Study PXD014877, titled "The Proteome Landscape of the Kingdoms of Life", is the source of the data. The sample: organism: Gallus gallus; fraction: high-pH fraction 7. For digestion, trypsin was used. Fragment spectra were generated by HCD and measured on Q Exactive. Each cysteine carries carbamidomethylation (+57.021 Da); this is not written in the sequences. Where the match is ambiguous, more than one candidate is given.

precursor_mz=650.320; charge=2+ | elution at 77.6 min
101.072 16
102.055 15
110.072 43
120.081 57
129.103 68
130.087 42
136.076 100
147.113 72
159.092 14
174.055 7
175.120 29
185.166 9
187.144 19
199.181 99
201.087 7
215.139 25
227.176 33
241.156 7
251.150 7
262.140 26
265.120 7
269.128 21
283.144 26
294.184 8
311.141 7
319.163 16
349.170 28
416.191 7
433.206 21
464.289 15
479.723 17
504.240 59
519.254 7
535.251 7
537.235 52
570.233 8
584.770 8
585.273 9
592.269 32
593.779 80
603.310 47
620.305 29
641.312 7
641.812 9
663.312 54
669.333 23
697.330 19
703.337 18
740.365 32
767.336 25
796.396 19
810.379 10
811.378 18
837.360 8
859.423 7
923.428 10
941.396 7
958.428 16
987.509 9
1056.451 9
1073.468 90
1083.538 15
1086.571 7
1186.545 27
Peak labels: 147.113 [y1 +K] | 262.140 [y2 +D] | 319.163 [y3 +G] | 433.206 [y4 +N] | 504.240 [y5 +A] | 603.310 [y6 +V] | 740.365 [y7 +H] | 958.428 [y8 +W(diox)] | 479.723 [y8++] | 1073.468 [y9 +D] | 537.235 [y9++] | 1186.545 [y10 +L] | 593.779 [y10++] | 227.176 [b2 +IL] | 697.330 [b5 +DW(diox)H] | 349.170 [b5++] | 796.396 [b6 +V] | 129.103 [y1-H2O] | 130.087 [y1-NH3] | 941.396 [y8-NH3] | 1056.451 [y9-NH3] | 584.770 [y10-H2O++] | 585.273 [y10-NH3++] | 199.181 [a2] | 669.333 [a5] | 641.312 [precursor-H2O++] | 641.812 [precursor-NH3++] | 570.233 [int(DW(diox)HV)] | 110.072 [immonium H] | 159.092 [immonium W]
Match: ILDW(diox)HVANGDK
Estimated probability: 90%
PTMs: dioxidation on W4; Elemental formula: C57H86N16O19; Calculated monoisotopic mass: 1298.6255 Da; Share of listed intensity explained: 61%; Backbone bonds with an ion: 10 of 10; Precursor neutral mass: 1298.625 Da; Order not fixed by the main ion series: none